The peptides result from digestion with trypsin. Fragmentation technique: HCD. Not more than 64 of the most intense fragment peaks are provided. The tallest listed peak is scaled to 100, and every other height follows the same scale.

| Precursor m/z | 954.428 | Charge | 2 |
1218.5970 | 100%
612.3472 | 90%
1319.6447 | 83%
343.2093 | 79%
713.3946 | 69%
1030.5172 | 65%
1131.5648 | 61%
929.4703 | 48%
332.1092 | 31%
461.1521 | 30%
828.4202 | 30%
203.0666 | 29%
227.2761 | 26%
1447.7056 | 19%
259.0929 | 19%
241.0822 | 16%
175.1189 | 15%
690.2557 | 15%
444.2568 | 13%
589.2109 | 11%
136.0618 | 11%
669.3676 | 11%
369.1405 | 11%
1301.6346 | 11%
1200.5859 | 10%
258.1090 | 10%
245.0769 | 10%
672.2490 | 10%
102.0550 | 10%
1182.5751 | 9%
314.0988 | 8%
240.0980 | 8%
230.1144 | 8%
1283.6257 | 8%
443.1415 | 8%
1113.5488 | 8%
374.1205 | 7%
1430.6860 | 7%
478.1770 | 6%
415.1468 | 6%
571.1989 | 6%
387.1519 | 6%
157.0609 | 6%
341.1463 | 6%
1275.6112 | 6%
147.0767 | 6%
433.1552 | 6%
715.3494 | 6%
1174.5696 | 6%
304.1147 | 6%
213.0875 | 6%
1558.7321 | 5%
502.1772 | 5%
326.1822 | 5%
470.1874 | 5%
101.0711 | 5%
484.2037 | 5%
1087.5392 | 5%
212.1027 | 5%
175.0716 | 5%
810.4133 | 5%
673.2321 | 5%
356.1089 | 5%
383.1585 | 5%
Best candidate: SDEEQTSTTTDTPATPAR
ID confidence: 99%
PTMs: none; Elemental formula: C75H122N22O36; Share of listed intensity explained: 88%; Neutral mass: 1906.841 Da; Stretches of unproven order: S1-D2, P13-A14, P16-A17
Interpreted peaks: 101.0711 imm(Q); 102.0550 imm(E); 175.0716 a2; 175.1189 y1; 203.0666 b2; 212.1027 int. QT-18; 230.1144 int. QT; 240.0980 int. EQ-18; 241.0822 int. EE-18; 245.0769 int. DE; 258.1090 int. EQ; 259.0929 int. EE; 304.1147 a3; 314.0988 b3-18; 326.1822 y3-17; 332.1092 b3; 343.2093 y3; 356.1089 int. DEE-18; 369.1405 int. EEQ-18; 374.1205 int. DEE; 387.1519 int. EEQ; 433.1552 a4; 443.1415 b4-18; 444.2568 y4; 461.1521 b4; 502.1772 int. DEEQ; 571.1989 b5-18; 589.2109 b5; 612.3472 y6; 672.2490 b6-18; 673.2321 b6-17; 690.2557 b6; 713.3946 y7; 715.3494 y14-18^2+; 810.4133 y8-18; 828.4202 y8; 929.4703 y9; 1030.5172 y10; 1113.5488 y11-18; 1131.5648 y11; 1200.5859 y12-18; 1218.5970 y12; 1301.6346 y13-18; 1319.6447 y13; 1430.6860 y14-17; 1447.7056 y14; 1558.7321 y15-18